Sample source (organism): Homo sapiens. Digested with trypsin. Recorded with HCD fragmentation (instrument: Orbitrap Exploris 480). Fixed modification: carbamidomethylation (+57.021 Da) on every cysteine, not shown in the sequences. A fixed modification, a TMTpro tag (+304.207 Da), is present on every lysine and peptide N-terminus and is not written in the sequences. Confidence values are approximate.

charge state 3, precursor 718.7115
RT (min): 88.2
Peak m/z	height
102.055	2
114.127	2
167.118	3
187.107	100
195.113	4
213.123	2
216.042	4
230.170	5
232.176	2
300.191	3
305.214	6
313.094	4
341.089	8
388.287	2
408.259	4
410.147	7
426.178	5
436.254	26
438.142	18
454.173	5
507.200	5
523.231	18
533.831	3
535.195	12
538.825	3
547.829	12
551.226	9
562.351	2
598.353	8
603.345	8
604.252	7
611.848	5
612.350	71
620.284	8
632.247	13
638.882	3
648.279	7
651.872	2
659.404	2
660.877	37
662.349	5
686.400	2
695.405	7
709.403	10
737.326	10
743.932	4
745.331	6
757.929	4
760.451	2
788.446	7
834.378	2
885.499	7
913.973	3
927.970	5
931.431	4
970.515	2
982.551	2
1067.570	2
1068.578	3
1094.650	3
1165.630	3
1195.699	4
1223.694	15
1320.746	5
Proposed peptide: MPEKEPPPPY(+79.97)LPA
Est. probability: 0.99
PTMs: phosphorylation on Y10 | Molecular formula: C85[13C]14H155N16[15N]4O28PS | Precursor mass error: -0.1 ppm | Bond coverage: 9 of 12 | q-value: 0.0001 | Source protein: Lysosomal-associated transmembrane protein 4A (LAPTM4A, Q15012) | Order taken from the database: P2-E3, P9-Y10, P12-A13
Fragment matches:
| m/z | ion |
|---|---|
| 187.11 | y2 |
| 300.19 | y3 |
| 737.33 | y6 |
| 834.38 | y7 |
| 931.43 | y8 |
| 436.25 | b1 |
| 662.35 | b3 |
| 1094.65 | b4 |
| 547.83 | b4(2+) |
| 1223.69 | b5 |
| 612.35 | b5(2+) |
| 1320.75 | b6 |
| 660.88 | b6(2+) |
| 709.40 | b7(2+) |
| 757.93 | b8(2+) |
| 927.97 | b10(2+) |
| 538.83 | b4-H2O(2+) |
| 603.35 | b5-H2O(2+) |
| 651.87 | b6-H2O(2+) |
| 408.26 | a1 |
| 1195.70 | a5 |
| 167.12 | int. PP-CO |
| 195.11 | int. PP |
| 313.09 | int. PY(+79.97)-CO |
| 341.09 | int. PY(+79.97) |
| 438.14 | int. PPY(+79.97) |
| 454.17 | int. PY(+79.97)L |
| 535.20 | int. PPPY(+79.97) |
| 551.23 | int. PPY(+79.97)L |
| 562.35 | int. EK |
| 632.25 | int. PPPPY(+79.97) |
| 648.28 | int. PPPY(+79.97)L |
| 659.40 | int. PEK |
| 745.33 | int. PPPPY(+79.97)L |
| 788.45 | int. PEKE |
| 885.50 | int. PEKEP |
| 982.55 | int. PEKEPP |
| 102.06 | E immonium |
| 216.04 | Y(ph) immonium |
| 305.21 | cleaved tag |